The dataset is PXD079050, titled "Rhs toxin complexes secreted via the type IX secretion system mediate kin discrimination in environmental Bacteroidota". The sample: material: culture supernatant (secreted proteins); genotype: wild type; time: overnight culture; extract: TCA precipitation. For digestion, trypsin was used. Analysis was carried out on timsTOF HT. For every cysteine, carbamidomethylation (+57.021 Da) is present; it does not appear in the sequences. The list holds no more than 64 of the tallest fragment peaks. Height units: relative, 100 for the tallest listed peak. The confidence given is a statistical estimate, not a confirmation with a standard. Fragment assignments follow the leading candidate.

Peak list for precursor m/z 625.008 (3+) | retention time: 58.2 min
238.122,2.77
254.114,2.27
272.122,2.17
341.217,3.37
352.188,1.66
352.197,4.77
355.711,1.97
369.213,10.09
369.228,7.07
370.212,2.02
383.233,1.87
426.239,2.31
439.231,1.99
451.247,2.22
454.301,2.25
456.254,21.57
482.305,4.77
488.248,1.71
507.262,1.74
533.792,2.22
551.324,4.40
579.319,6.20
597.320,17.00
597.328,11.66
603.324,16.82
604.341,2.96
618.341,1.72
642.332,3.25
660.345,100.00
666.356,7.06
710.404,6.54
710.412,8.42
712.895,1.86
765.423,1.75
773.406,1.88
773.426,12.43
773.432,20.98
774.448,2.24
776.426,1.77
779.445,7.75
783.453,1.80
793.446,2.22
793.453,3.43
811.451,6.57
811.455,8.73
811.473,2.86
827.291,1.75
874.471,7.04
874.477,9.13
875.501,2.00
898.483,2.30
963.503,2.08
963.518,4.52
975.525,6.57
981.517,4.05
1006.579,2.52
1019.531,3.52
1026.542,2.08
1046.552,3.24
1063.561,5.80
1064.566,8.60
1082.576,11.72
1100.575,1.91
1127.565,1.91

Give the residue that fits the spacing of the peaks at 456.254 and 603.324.
The observed gap, 147.070, agrees with the residue mass of phenylalanine (F), 147.068.

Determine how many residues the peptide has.
Length: 18 residues.

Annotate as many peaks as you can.
660.345 is y6; 456.254 is y4; 773.432 is y7; 603.324 is y5; 1082.576 is b11-H2O; 597.328 is b6; 369.213 is b4; 874.477 is y8; 811.455 is b8; 710.412 is b7; 369.228 is y3; 975.525 is y9; 579.319 is b6-H2O; 352.197 is y3-NH3; 482.305 is b5; 981.517 is b10-H2O; 341.217 is a4; 642.332 is y6-H2O; 238.122 is b3-H2O; 898.483 is b9; 454.301 is a5; 793.446 is b8-H2O; 439.231 is y4-NH3; 1100.575 is b11

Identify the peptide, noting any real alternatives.
PSAILDLTSTTLGFSPPR
Reliability: very high

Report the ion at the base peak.
m/z 660.345 = y6; the last 6 residues (GFSPPR), charge 1+.

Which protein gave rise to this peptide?
Fibrobacter succinogenes major paralogous domain-containing protein (D1632_06880, A0A3M7LBJ6), residues 152 to 169 (other genes whose proteins hold it: 3).